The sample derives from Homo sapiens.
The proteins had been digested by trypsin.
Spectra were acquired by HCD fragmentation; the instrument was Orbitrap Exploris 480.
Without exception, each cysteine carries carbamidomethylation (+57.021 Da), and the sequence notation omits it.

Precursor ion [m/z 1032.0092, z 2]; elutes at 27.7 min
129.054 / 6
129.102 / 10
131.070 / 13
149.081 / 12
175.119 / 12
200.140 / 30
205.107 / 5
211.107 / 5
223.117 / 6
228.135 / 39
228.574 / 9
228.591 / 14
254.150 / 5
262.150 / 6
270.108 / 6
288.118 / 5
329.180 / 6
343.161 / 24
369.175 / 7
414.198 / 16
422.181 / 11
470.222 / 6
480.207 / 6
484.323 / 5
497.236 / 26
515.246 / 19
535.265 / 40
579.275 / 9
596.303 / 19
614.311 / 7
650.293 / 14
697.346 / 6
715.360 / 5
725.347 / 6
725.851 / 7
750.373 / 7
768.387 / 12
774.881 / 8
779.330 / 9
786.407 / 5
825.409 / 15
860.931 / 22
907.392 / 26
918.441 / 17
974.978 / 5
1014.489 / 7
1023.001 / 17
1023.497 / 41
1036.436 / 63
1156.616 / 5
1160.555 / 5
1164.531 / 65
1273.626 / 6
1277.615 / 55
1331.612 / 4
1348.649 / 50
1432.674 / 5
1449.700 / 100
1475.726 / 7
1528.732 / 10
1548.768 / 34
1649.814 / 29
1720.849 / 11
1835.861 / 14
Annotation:
175.12 → y1 +R
262.15 → y2 +S
422.18 → y3 +C
535.27 → y4 +I
650.29 → y5 +D
779.33 → y6 +E
907.39 → y7 +Q
1036.44 → y8 +E
1164.53 → y9 +K
1277.62 → y10 +L
1348.65 → y11 +A
1449.70 → y12 +T
725.35 → y12^2+
1548.77 → y13 +V
774.88 → y13^2+
1649.81 → y14 +T
825.41 → y14^2+
1720.85 → y15 +A
860.93 → y15^2+
1835.86 → y16 +D
918.44 → y16^2+
974.98 → y17^2+ +L
228.14 → b2 +NL
343.16 → b3 +D
414.20 → b4 +A
515.25 → b5 +T
614.31 → b6 +V
715.36 → b7 +T
786.41 → b8 +A
1156.62 → b11 +LKE
1528.73 → b14 +QED
1331.61 → y11-NH3
1432.67 → y12-NH3
211.11 → b2-NH3
497.24 → b5-H2O
596.30 → b6-H2O
697.35 → b7-H2O
768.39 → b8-H2O
200.14 → a2
1023.00 → parent-H2O^2+
1023.50 → parent-NH3^2+
270.11 → internal-DAT-H2O
288.12 → internal-DAT
725.85 → y12^2+ iso1
Best candidate: NLDATVTALKEQEDICSR (very strong)
Modified residues: only the fixed ones | Precursor error: +1.8 ppm | Intensity explained: 86% | Bonds covered: 17 of 17 | Protein: Centrosomal protein of 152 kDa (CEP152, O94986) | Order not shown by the fragments: none